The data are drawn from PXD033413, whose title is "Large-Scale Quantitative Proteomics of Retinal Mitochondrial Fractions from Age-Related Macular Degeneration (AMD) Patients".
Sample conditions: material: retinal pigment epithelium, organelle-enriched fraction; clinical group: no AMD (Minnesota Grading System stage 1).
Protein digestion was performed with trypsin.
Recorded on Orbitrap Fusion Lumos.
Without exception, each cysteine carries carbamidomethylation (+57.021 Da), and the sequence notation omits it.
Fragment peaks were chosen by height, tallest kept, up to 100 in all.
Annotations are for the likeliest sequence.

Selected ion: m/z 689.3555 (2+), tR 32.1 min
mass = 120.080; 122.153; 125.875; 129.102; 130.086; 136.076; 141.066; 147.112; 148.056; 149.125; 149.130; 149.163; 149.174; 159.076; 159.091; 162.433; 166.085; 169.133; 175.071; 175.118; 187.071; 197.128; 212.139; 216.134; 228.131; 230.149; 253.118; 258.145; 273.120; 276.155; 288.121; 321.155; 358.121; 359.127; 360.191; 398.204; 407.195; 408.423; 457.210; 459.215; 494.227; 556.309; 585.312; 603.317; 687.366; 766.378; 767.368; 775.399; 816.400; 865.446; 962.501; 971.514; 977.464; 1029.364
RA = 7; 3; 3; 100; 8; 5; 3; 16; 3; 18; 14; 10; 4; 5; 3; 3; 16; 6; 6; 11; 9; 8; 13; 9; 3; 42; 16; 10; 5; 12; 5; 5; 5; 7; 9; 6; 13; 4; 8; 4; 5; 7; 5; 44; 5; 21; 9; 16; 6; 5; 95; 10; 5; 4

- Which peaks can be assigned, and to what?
  y1-18: 129.102
y1-17: 130.086
imm Y: 136.076
y1: 147.112
a2: 159.076
internal PV-28: 169.133
b2: 187.071
internal PV: 197.128
internal TK-18: 212.139
internal TK: 230.149
y2-18: 258.145
y2: 276.155
b3: 288.121
internal PVY: 360.191
b4-18: 398.204
y3: 407.195
internal PVME: 457.210
internal PVYPV: 556.309
y5-18: 585.312
y5: 603.317
y6: 766.378
b7: 775.399
y7: 865.446
y8: 962.501
b9: 971.514

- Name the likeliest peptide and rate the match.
  GETKPVYPVMEK
Estimated confidence: secure
Alternative assignments: none close

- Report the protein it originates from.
  Sodium- and chloride-dependent GABA transporter 2 (SLC6A13, Q9NSD5), residues 12 to 23.

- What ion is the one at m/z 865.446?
  Peak at m/z 865.446, assigned y7: the last 7 residues (VYPVMEK), charge 1+.